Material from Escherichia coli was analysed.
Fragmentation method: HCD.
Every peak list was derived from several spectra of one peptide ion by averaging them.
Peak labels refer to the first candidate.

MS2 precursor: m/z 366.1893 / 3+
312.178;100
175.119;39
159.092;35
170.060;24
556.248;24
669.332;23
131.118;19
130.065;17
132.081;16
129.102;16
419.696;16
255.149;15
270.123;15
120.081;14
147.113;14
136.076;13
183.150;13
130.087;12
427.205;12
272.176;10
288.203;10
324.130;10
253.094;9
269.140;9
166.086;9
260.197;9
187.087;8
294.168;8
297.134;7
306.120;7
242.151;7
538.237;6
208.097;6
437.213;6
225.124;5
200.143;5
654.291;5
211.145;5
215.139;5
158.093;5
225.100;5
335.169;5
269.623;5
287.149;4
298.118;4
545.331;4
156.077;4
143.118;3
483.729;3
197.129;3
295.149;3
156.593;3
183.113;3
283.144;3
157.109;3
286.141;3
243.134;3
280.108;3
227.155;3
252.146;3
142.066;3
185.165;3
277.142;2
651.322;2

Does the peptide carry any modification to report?
No modification to report.

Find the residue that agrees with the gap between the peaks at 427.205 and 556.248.
The residue mass of glutamate (E) is 129.043, which matches the gap of 129.043.

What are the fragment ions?
156.59 y2 2+; 157.11 y1-H2O; 158.09 y1-NH3; 159.09 immonium W; 175.12 y1; 215.14 LE-CO internal; 225.10 DH-CO internal; 225.12 b2-NH3; 242.15 b2; 243.13 LE internal; 253.09 DH internal; 269.62 y4-H2O 2+; 294.17 y2-H2O; 295.15 y2-NH3; 312.18 y2; 335.17 y5 2+; 419.70 y6-NH3 2+; 427.21 y3; 483.73 y7-NH3 2+; 538.24 y4-H2O; 556.25 y4; 651.32 y5-H2O; 669.33 y5

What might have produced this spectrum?
LQWLEDHR [99%]

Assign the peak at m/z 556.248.
The annotation at m/z 556.248 is y4, which stands for the last 4 residues (EDHR), charge 1+.

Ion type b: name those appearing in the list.
b2.